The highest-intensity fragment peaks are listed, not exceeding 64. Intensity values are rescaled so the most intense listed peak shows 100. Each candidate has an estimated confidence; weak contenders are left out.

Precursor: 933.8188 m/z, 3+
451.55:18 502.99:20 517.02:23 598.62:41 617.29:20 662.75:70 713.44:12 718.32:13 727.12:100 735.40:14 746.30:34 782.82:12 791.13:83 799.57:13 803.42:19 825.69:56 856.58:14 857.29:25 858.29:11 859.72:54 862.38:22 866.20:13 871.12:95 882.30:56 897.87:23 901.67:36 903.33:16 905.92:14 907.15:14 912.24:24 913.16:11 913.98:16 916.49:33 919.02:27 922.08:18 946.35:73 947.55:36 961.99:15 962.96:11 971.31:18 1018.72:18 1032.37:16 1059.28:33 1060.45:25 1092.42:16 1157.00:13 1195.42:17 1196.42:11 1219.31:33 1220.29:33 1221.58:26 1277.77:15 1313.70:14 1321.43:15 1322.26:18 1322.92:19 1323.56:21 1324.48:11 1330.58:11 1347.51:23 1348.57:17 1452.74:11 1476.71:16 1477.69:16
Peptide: (tmt)-K(tmt)LSNMYQEQC(cam)ISLEEELAR (confidence 99%)
Monoisotopic mass: 2798.4348 Da; Precursor error: -0.1 ppm; Explained intensity: 56%; Bonds covered: 13 of 18; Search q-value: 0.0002; Protein's organism: Homo sapiens; Precursor neutral mass: 2798.435 Da; Order taken from the database: K1-N4, E16-L17, A18-R19
Annotated peaks: 517.02 -> b5++, 598.62 -> b6++, 617.29 -> y5+, 662.75 -> b7++, 727.12 -> b8++, 746.30 -> y6+, 791.13 -> b9++, 871.12 -> b10++, 901.67 -> b4+, 946.35 -> y8+, 947.55 -> y8+ 13C, 961.99 -> b12-H2O++, 971.31 -> b12++, 1032.37 -> b5+, 1059.28 -> y9+, 1060.45 -> y9+ 13C, 1092.42 -> b14++, 1157.00 -> b15++, 1195.42 -> b6+, 1196.42 -> b6+ 13C, 1219.31 -> y10+, 1277.77 -> b17++, 1323.56 -> b7+, 1324.48 -> b7+ 13C, 1347.51 -> y11+, 1348.57 -> y11+ 13C, 1452.74 -> b8+, 1476.71 -> y12+, 1477.69 -> y12+ 13C

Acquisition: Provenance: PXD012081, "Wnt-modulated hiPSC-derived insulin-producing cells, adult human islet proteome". The sample was sourced from Homo sapiens. Conditions of this sample: run type: fraction series; material: hiPSC-derived pancreatic endocrine cells and adult pancreatic islets (mixed in TMT pool); extract: basic pH reversed-phase peptide fraction. The protein sample was treated with trypsin for digestion. How were the spectra acquired? On Orbitrap Fusion, using CID. Fragment tolerance: 0.5 m/z.